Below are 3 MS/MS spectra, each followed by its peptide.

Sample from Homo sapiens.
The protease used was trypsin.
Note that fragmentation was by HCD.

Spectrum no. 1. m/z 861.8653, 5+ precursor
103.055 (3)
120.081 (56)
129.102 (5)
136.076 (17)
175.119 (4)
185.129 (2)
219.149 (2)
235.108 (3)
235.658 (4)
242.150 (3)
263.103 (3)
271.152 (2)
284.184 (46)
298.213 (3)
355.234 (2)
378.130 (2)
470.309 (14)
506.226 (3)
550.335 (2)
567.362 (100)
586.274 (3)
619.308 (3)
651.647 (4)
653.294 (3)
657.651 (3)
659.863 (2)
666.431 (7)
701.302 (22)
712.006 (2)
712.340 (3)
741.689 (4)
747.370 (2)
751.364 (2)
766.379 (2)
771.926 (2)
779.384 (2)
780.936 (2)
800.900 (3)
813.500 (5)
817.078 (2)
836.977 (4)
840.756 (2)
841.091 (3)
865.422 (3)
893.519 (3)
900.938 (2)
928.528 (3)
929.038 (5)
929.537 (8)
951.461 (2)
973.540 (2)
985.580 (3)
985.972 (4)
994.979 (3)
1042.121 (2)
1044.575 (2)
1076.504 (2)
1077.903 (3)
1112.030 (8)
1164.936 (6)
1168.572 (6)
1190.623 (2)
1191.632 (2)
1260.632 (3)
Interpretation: NRWEDPGKQLYNVEATSYALLALLQLKDFDFVPPVVR [0.99]
Calculated monoisotopic mass: 4304.2634 Da
Protein: Complement C3 (C3, P01024)
Interpreted peaks: 175.119 is y1 | 470.309 is y4 | 235.658 is y4^2 | 567.362 is y5 | 284.184 is y5^2 | 666.431 is y6 | 813.500 is y7 | 928.528 is y8 | 1190.623 is y10 | 659.863 is y11^2 | 836.977 is y14^2 | 893.519 is y15^2 | 929.038 is y16^2 | 985.580 is y17^2 | 1042.121 is y18^2 | 973.540 is y26^3 | 271.152 is b2 | 586.274 is b4 | 701.302 is b5 | 751.364 is b12^2 | 800.900 is b13^2 | 865.422 is b14^2 | 900.938 is b15^2 | 951.461 is b16^2 | 994.979 is b17^2 | 1076.504 is b18^2 | 1112.030 is b19^2 | 741.689 is b19^3 | 1168.572 is b20^2 | 779.384 is b20^3 | 817.078 is b21^3 | 1260.632 is b22^2 | 840.756 is b22^3 | 1164.936 is b30^3 | 550.335 is y5-NH3 | 771.926 is y13-NH3^2 | 985.972 is b17-H2O^2 | 185.129 is int AL | 235.108 is int YA | 242.150 is int QL | 263.103 is int DF | 298.213 is int ALL | 355.234 is int LLQ | 378.130 is int DFD | 506.226 is int YNVE | 120.081 is imm(F) | 136.076 is imm(Y) | 841.091 is b22^3 M+1 | 929.537 is y16^2 M+1 | 1191.632 is y10 M+1

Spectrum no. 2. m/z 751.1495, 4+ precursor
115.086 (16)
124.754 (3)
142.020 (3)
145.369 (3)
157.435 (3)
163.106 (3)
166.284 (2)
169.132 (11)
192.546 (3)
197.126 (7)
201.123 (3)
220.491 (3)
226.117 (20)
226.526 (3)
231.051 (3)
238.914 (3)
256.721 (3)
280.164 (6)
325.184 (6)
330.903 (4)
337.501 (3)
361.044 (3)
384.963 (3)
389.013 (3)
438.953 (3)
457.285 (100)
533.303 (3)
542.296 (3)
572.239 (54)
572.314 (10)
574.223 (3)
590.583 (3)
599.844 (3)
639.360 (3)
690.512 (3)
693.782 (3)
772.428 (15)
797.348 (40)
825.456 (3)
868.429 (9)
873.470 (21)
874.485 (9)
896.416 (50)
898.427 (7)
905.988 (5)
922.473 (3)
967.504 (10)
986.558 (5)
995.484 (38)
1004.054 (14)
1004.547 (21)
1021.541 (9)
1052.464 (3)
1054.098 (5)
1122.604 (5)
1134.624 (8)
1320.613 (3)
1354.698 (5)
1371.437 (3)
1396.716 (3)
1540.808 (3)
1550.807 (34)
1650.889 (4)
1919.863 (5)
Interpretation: DRDGQPQVVPVEGPQRSAVITSLDPGRK [0.90]
Calculated monoisotopic mass: 3000.5741 Da
Protein: Tenascin-X (TNXB, P22105)
Interpreted peaks: 457.285 is y4 | 572.314 is y5 | 772.428 is y7 | 873.470 is y8 | 986.558 is y9 | 905.988 is y17^2 | 1004.054 is y19^2 | 572.239 is b5 | 797.348 is b7 | 896.416 is b8 | 995.484 is b9 | 169.132 is int VP-CO | 197.126 is int VP | 201.123 is int SL | 226.117 is int QP | 325.184 is int PQV | 1004.547 is y19^2 M+1

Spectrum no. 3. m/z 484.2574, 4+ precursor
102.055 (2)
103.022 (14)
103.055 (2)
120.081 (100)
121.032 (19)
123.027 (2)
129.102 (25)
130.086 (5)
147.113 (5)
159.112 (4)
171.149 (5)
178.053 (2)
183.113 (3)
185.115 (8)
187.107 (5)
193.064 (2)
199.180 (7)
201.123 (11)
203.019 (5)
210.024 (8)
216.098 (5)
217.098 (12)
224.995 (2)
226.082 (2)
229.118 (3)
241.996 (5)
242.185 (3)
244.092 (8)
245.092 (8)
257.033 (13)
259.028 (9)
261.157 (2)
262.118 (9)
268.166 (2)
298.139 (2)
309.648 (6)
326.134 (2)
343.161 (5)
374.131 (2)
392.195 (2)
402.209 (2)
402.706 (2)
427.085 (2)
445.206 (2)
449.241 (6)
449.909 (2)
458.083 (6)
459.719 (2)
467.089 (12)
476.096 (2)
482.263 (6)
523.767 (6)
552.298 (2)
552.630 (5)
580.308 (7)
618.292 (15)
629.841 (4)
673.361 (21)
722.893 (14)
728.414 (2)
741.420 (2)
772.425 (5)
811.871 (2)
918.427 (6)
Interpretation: FNEVVSVLKDGKPEMNK [0.99]
Calculated monoisotopic mass: 1932.9979 Da
Protein: Unconventional myosin-VI (MYO6, Q9UM54)
Interpreted peaks: 147.113 is y1 | 261.157 is y2 | 392.195 is y3 | 618.292 is y5 | 309.648 is y5^2 | 402.209 is y7^2 | 918.427 is y8 | 459.719 is y8^2 | 523.767 is y9^2 | 580.308 is y10^2 | 629.841 is y11^2 | 673.361 is y12^2 | 449.241 is y12^3 | 722.893 is y13^2 | 482.263 is y13^3 | 772.425 is y14^2 | 262.118 is b2 | 129.102 is y1-H2O | 130.086 is y1-NH3 | 245.092 is b2-NH3 | 374.131 is b3-NH3 | 159.112 is int VS-CO | 187.107 is int VS | 201.123 is int EV-CO | 216.098 is int NE-CO | 226.082 is int NE-H2O | 229.118 is int EV | 242.185 is int LK | 244.092 is int NE | 343.161 is int NEV | 102.055 is imm(E) | 120.081 is imm(F)